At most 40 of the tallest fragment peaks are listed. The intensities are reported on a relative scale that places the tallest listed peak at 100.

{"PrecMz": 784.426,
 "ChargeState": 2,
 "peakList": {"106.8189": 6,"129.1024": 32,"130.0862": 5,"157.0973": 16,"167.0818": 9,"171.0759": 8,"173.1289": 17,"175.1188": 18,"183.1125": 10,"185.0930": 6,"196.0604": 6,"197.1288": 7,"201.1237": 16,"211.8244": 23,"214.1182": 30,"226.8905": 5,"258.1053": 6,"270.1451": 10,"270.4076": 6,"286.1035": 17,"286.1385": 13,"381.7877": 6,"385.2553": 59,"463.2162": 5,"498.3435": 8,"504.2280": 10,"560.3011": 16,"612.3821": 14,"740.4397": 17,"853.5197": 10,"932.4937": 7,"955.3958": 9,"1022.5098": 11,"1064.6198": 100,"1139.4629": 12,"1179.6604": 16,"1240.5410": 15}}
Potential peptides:
#1 LSSTDPNLQNIPIR, 99%
Mods: none
Elemental formula: C67H114N20O23
Theoretical neutral mass: 1566.8366 Da
Explained intensity: 53%
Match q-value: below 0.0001
Protein: DNA polymerase I (polA, O34996)
Protein positions: 620-633
Order not fixed by the main ion series: L1-S2, S3-T4, P6-N7, P12-I13
Interpreted peaks: 175.1188 -> y1; 385.2553 -> y3; 498.3435 -> y4; 612.3821 -> y5; 740.4397 -> y6; 853.5197 -> y7; 1064.6198 -> y9; 1179.6604 -> y10; 201.1237 -> b2; 504.2280 -> b5; 183.1125 -> b2-H2O; 270.1451 -> b3-H2O; 173.1289 -> a2

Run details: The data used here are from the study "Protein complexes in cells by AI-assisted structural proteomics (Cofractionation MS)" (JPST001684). Material from Bacillus subtilis subsp. subtilis str. 168 was analysed. The peptides come from proteins digested with trypsin. The data come from Q Exactive.